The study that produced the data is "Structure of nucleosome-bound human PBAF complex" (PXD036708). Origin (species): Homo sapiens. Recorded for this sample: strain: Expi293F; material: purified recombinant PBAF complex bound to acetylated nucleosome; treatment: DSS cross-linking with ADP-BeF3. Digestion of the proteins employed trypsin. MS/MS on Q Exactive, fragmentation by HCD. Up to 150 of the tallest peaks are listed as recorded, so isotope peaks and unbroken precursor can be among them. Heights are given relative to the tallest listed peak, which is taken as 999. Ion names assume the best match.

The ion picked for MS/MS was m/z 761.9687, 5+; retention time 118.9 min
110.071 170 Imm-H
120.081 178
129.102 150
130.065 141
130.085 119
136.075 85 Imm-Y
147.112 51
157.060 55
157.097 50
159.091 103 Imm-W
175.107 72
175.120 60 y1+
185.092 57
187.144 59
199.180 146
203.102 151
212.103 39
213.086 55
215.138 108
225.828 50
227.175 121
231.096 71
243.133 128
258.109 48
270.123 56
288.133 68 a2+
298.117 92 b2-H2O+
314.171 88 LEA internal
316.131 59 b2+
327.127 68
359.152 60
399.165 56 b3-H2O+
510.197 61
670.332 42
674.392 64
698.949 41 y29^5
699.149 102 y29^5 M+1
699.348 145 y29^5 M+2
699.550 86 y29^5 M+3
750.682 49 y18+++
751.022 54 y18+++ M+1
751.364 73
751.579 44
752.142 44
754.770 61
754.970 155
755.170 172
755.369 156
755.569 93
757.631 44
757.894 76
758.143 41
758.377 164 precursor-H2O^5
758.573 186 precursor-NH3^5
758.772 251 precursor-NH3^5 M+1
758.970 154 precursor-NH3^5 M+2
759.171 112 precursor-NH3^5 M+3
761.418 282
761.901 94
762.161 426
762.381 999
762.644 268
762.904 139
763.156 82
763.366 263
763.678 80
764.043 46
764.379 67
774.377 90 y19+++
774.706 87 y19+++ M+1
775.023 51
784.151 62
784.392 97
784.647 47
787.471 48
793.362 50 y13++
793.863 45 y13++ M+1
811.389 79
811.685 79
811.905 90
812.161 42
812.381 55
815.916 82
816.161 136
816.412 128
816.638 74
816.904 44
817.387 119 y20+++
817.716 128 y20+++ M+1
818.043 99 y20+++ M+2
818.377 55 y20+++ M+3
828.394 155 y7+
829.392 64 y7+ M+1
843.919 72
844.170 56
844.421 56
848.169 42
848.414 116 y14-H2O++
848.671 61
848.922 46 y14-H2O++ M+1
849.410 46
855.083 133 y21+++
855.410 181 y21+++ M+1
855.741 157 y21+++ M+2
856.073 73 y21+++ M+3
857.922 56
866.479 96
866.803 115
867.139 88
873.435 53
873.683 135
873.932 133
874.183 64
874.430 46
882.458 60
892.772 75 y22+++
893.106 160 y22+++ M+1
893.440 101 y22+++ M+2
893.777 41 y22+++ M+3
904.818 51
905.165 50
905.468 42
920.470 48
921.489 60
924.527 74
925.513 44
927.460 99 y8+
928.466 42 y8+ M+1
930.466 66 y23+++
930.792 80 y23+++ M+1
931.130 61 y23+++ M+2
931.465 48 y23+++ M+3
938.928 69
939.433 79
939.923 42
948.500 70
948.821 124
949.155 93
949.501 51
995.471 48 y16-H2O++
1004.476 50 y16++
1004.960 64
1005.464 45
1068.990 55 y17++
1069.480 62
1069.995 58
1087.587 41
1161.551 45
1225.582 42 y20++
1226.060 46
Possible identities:
  EWTEQETLLLLEALEMYKDDWNKVSEH(cam)VGSR, probability 30%
  EWTEQETLLLLEALEMYKDDWNKVSE(cam)HVGSR, probability 10%
The site of the modification is ambiguous.
Measured neutral mass: 3804.807 Da